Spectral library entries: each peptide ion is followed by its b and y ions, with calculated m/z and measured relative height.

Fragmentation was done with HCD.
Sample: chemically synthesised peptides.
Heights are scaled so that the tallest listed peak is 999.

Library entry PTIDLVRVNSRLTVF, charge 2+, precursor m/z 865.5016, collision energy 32
166.086 43 (y1),
199.108 110 (b2),
265.155 61 (y2),
312.192 28 (b3),
427.219 218 (b4),
540.303 73 (b5),
626.362 194 (b11^2),
652.396 999 (y11^2),
709.909 34 (y12^2),
722.420 50 (y6),
733.428 109 (b13^2),
766.451 34 (y13^2),
782.962 221 (b14^2),
795.472 79 (b7),
836.462 101 (y7),
935.531 85 (y8),
1008.584 44 (b9)

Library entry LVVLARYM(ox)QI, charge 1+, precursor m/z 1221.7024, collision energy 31
213.160 325 (b2),
312.228 464 (b3),
425.312 145 (b4),
496.349 229 (b5),
652.450 737 (b6),
815.514 133 (b7),
1009.550 113 (y8),
1090.608 99 (b9),
1108.618 999 (y9)

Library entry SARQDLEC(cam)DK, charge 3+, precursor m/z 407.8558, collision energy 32
147.113 707 (y1),
158.092 81 (b3^2),
159.076 190 (b2),
262.140 393 (y2),
279.635 235 (b5^2),
315.178 159 (b3),
422.170 485 (y3),
443.236 84 (b4),
532.245 166 (y8^2),
551.213 446 (y4),
558.263 999 (b5),
567.764 202 (y9^2),
664.297 63 (y5),
671.347 144 (b6)

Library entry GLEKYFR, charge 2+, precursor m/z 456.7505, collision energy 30
171.113 434 (b2),
175.119 178 (y1),
300.155 31 (b3),
307.176 100 (y4^2),
322.187 208 (y2),
371.698 131 (y5^2),
428.240 149 (y6^2),
485.251 808 (y3),
591.314 38 (b5),
613.346 836 (y4),
738.382 11 (b6),
742.388 999 (y5)

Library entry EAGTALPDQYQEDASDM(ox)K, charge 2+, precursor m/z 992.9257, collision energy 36
147.113 193 (y1),
201.087 739 (b2),
258.108 322 (b3),
294.148 999 (y2),
359.156 370 (b4),
430.193 505 (b5),
496.207 354 (y4),
567.244 541 (y5),
682.271 503 (y6),
811.314 407 (y7),
939.372 269 (y8),
1102.436 277 (y9),
1345.521 129 (y11),
1442.574 589 (y12)

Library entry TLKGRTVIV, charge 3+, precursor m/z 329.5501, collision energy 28
118.086 999 (y1),
215.139 380 (b2),
231.170 42 (y2),
278.682 79 (b5^2),
322.708 29 (y6^2),
329.206 347 (b6^2),
343.234 156 (b3),
378.740 630 (b7^2),
435.282 102 (b8^2),
556.357 39 (b5),
644.409 199 (y6),
657.404 230 (b6),
756.473 708 (b7)

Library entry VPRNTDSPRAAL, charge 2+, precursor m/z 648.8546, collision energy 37
132.102 47 (y1),
203.139 55 (y2),
353.230 82 (b3),
512.270 177 (b9^2),
527.330 86 (y5),
550.794 106 (y10^2),
583.307 85 (b11^2),
599.320 185 (y11^2),
614.362 928 (y6),
683.347 999 (b6),
729.389 120 (y7),
770.379 211 (b7),
830.437 108 (y8),
944.480 274 (y9)

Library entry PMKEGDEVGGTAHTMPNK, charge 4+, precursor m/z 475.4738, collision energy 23
131.081 19 (y2^2),
147.113 120 (y1),
329.647 164 (b6^2),
358.208 109 (y3),
364.181 58 (y6^2),
371.522 47 (y11^3),
394.168 142 (b7^2),
437.200 134 (b13^3),
443.702 257 (b8^2),
450.224 128 (y8^2),
470.882 56 (b14^3),
471.886 45 (y14^3),
472.213 170 (b9^2),
478.735 47 (y9^2),
489.249 47 (y4),
507.245 999 (y10^2),
543.260 54 (b5),
551.248 47 (b11^2),
556.779 191 (y11^2),
557.598 216 (y16^3),
590.297 162 (y5),
601.278 350 (y17^3),
621.301 94 (y12^2),
771.340 49 (b15^2),
771.846 52 (y15^2),
787.329 81 (b7)

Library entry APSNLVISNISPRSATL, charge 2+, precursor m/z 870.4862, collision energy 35
132.102 9 (y1),
169.097 155 (b2),
233.150 21 (y2),
256.129 71 (b3),
370.172 255 (b4),
483.256 296 (b5),
582.325 147 (b6),
644.373 267 (y6),
695.409 34 (b7),
731.405 328 (y7),
782.441 9 (b8),
844.489 133 (y8),
896.484 14 (b9),
958.532 199 (y9),
1009.568 11 (b10),
1045.564 861 (y10),
1158.648 999 (y11),
1257.716 563 (y12),
1370.800 118 (y13),
1484.843 67 (y14),
1571.875 120 (y15)

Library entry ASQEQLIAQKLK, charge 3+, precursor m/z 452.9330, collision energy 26
147.113 80 (y1),
159.076 301 (b2),
258.679 7 (y4^2),
260.197 63 (y2),
287.135 20 (b3),
294.197 115 (y5^2),
350.739 95 (y6^2),
388.292 78 (y3),
407.281 51 (y7^2),
416.178 44 (b4),
471.311 78 (y8^2),
516.350 146 (y4),
535.832 414 (y9^2),
544.236 129 (b5),
587.388 914 (y5),
599.861 739 (y10^2),
605.843 4 (b11^2),
643.377 999 (y11^2),
657.320 190 (b6),
700.472 323 (y6),
770.404 17 (b7),
813.556 125 (y7),
841.441 3 (b8),
941.614 61 (y8),
969.500 3 (b9),
1070.657 39 (y9)